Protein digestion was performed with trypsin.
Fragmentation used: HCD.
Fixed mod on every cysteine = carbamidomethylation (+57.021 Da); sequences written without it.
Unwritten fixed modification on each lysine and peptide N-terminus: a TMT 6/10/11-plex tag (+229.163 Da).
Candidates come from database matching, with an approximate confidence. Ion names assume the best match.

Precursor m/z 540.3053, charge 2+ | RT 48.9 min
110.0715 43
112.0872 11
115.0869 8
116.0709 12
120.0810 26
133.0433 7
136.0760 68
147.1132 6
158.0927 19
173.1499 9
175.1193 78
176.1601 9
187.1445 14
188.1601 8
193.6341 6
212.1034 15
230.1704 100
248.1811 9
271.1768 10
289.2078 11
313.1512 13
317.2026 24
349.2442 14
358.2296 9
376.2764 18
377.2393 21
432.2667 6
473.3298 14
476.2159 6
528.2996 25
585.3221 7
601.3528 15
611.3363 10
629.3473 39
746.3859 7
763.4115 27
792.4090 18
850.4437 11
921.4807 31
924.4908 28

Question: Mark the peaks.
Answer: 175.12 [y(1) +R], 763.41 [y(6)], 317.20 [b(1) +S], 528.30 [b(3) +PN], 629.35 [b(4) +T], 792.41 [b(5) +Y], 158.09 [y(1)-NH3], 271.18 [y(2)-NH3], 746.39 [y(6)-NH3], 611.34 [b(4)-H2O], 289.21 [a(1)], 601.35 [a(4)], 212.10 [internal PN], 313.15 [internal PNT], 476.22 [internal PNTY], 112.09 [imm(R-NH3)], 136.08 [imm(Y)], 230.17 [cleaved tag]

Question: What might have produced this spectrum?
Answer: SPNTYIR
Estimated confidence: 99%
Close rivals: -

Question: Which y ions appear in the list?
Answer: y1 and y6.

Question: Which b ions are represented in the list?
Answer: b1, b3, b4 and b5.

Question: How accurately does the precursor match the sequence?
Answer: Since the calculated m/z is 540.3060, the error works out to -1.3 ppm.

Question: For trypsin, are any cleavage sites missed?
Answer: None were missed.